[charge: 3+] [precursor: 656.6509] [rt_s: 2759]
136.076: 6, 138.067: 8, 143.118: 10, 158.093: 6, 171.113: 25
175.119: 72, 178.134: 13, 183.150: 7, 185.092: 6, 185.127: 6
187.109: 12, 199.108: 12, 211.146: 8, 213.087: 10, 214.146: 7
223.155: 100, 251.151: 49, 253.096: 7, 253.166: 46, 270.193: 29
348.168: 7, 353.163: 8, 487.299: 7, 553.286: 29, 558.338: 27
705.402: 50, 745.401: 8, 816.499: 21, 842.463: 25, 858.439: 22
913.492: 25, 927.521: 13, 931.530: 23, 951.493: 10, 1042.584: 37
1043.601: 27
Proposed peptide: HIDVM(ox)DQAEAHFAAAGIR
Match probability: 90%
Could also be: none in contention
PTMs: oxidation on M5; Theoretical neutral mass: 1966.9319 Da; Measured neutral mass: 1966.931 Da; Residues whose order the peaks leave open: H1-I2, D3-E9, A14-I17
Fragment matches: 143.118 -> int. GI-CO, 158.093 -> y1-NH3, 171.113 -> int. GI, 175.119 -> y1, 223.155 -> a2, 251.151 -> b2, 270.193 -> y2-H2O, 348.168 -> b3-H2O, 487.299 -> y5, 558.338 -> y6, 705.402 -> y7, 842.463 -> y8, 913.492 -> y9

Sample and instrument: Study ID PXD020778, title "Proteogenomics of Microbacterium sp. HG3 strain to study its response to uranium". Material from Microbacterium sp. was analysed. Sample conditions: strain: HG3. Digested with trypsin. Data were collected on Q Exactive HF.